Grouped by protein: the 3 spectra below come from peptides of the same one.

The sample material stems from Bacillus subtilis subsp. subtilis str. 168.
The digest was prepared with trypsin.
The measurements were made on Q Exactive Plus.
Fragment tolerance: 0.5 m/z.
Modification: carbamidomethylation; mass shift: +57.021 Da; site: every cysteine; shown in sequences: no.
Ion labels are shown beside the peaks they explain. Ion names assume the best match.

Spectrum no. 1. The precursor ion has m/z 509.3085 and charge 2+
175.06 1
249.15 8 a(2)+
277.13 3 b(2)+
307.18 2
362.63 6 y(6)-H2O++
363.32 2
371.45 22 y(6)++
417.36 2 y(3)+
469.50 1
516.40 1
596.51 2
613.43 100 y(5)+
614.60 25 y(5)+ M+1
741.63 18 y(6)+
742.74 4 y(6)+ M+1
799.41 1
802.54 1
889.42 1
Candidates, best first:
#1 YLKPVIER (confidence 99%)

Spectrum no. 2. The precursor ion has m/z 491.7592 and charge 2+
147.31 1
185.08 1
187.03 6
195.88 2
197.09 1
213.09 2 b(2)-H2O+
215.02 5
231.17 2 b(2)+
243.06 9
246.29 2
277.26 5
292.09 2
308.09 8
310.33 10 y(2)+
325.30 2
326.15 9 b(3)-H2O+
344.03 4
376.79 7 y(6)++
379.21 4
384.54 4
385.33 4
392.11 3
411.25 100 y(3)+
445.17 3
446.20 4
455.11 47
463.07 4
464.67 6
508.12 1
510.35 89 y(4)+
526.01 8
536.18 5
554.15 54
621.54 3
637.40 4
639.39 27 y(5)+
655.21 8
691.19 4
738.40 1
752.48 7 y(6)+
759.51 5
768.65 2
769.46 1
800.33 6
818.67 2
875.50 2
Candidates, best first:
#1 ETLEVTYK (confidence 99%)

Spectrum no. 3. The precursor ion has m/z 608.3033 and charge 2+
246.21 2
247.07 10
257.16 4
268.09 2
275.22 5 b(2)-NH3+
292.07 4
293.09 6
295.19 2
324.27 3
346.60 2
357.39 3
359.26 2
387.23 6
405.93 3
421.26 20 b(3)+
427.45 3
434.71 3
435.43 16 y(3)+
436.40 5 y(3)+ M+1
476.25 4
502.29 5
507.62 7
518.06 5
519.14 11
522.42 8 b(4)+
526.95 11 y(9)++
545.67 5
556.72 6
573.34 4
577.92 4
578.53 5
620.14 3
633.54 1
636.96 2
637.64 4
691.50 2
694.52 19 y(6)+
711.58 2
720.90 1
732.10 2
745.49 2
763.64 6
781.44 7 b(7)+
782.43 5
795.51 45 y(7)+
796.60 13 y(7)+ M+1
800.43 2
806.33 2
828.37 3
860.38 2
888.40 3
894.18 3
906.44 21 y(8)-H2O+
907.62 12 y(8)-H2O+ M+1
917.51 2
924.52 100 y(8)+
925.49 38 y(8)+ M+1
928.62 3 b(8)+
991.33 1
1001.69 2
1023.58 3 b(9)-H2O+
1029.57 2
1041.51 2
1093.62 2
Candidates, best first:
#1 YKETGSDFIR (confidence 99%)

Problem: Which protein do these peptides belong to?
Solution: UvrABC system protein A (uvrA, O34863).

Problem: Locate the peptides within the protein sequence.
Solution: YKETGSDFIR (385-394), ETLEVTYK (772-779), YLKPVIER (933-940).

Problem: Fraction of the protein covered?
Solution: That is 26 of 957 residues, so 3%.